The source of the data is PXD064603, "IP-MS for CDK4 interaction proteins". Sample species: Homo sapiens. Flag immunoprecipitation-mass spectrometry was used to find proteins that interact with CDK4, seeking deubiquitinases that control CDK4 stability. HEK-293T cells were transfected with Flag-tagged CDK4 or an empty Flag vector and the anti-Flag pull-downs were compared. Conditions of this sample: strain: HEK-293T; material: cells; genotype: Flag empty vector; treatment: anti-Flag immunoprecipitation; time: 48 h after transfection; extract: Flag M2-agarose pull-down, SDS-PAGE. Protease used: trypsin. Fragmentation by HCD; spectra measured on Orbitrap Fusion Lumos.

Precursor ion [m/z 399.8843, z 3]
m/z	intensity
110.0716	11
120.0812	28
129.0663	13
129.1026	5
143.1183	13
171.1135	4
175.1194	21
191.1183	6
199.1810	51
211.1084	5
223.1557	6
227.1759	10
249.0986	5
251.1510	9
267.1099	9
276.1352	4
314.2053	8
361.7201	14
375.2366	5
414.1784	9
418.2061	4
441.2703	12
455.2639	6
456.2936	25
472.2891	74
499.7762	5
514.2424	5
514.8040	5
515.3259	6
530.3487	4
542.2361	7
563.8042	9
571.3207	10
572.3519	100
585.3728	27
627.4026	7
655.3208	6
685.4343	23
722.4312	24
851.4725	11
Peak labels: {"y1 +R": 175.12, "y3 +SL": 375.24, "y4 +P": 472.29, "y5 +L": 585.37, "y6 +H": 722.43, "y6^2+": 361.72, "y7 +E": 851.47, "y8^2+ +F": 499.78, "y10^2+ +GA": 563.80, "b2 +AG": 129.07, "y4-NH3": 455.26, "internal HL-CO": 223.16, "internal EH-H2O": 249.10, "internal HL": 251.15, "internal EH": 267.11, "internal GAF": 276.14, "internal FEH": 414.18, "imm. H": 110.07, "imm. F": 120.08}
Interpretation: AGAFEHLPSLR
Estimated probability: 0.99
PTMs: none; Elemental formula: C54H84N16O15; Precursor error: +0.7 ppm; Bond coverage: 9 of 10; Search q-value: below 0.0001; Precursor neutral mass: 1196.631 Da; Order taken from the database: S9-L10